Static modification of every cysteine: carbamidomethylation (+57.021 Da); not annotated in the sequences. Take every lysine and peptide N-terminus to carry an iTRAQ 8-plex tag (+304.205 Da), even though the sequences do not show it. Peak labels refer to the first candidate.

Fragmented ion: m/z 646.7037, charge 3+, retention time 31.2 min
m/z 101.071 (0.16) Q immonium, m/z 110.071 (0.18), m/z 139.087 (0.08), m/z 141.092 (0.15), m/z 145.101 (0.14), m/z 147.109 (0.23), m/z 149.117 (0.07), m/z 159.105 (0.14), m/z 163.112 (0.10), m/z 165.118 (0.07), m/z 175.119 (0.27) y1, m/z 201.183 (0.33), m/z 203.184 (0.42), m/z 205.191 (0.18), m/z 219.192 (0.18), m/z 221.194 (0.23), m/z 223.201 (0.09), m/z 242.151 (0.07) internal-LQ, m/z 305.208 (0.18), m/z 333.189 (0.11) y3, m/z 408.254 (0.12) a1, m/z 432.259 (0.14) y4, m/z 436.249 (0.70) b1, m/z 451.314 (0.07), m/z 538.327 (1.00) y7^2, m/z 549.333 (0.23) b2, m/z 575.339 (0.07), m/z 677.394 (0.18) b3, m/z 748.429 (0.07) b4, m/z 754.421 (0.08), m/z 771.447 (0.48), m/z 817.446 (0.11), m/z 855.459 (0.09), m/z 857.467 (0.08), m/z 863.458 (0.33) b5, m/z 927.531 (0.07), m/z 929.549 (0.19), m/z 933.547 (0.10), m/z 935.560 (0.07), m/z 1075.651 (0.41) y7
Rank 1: MLQADPNKVSAR - firm
Mods: only the fixed ones
Elemental formula: C69[13C]14H144N24[15N]2O24S
Precursor error: -4.4 ppm
Bond coverage: 8 of 11
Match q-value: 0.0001
Species: Capra hircus
Measured neutral mass: 1937.089 Da
Stretches of unproven order: P6-K8, S10-A11

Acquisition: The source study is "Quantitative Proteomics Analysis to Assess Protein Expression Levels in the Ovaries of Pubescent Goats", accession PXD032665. Source species: Capra hircus. Sample details: strain: Anhui white goat; material: ovary; itraq mix: prepubertal and pubertal ovaries. Proteins were digested with trypsin. Acquisition instrument: Q Exactive HF.